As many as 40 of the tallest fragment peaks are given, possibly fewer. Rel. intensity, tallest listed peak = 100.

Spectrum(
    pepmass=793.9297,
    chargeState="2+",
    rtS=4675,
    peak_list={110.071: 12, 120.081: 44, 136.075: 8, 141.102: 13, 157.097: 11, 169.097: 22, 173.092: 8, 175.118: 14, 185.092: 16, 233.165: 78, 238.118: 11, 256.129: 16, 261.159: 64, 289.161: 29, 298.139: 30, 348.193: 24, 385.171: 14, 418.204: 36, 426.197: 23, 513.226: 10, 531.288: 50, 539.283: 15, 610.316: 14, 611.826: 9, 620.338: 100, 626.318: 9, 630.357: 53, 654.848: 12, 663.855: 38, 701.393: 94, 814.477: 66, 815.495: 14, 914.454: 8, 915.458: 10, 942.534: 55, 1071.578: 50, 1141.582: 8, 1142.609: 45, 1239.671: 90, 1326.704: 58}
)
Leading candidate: FLSPAEQLAVIENR
Certainty: secure
Modified residues: none | Elemental formula: C71H115N19O22 | Error: -1.0 ppm | Intensity explained: 93% | Bond coverage: 12 of 13 | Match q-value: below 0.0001 | From protein: Glucans biosynthesis glucosyltransferase H (Pden_1315, A1B1M6) | Measured neutral mass: 1585.845 Da | Residues whose order the peaks leave open: F1-L2
Matched peaks: 620.338 (y11++), 701.393 (y6+), 1239.671 (y11+), 233.165 (a2+), 814.477 (y7+), 261.159 (b2+), 1326.704 (y12+), 942.534 (y8+), 630.357 (y5+), 1071.578 (y9+), 531.288 (y4+), 1142.609 (y10+), 120.081 (imm F), 663.855 (y12++), 418.204 (y3+), 298.139 (PAE internal), 289.161 (y2+), 348.193 (b3+), 426.197 (PAEQ internal), 169.097 (PA internal), 256.129 (SPA internal), 185.092 (SP internal), 539.283 (PAEQL internal), 385.171 (SPAE internal), 175.118 (y1+), 610.316 (PAEQLA internal), 141.102 (PA-CO internal), 654.848 (y12-H2O++), 238.118 (SPA-H2O internal), 157.097 (SP-CO internal), 611.826 (y11-NH3++)

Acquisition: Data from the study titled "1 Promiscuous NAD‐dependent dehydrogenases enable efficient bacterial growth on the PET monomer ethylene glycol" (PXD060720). The sample comes from Paracoccus denitrificans SD1. Sample details: material: cells. Peptides were generated by digestion with trypsin. Mass spectrometer Orbitrap Exploris 480, fragmentation HCD.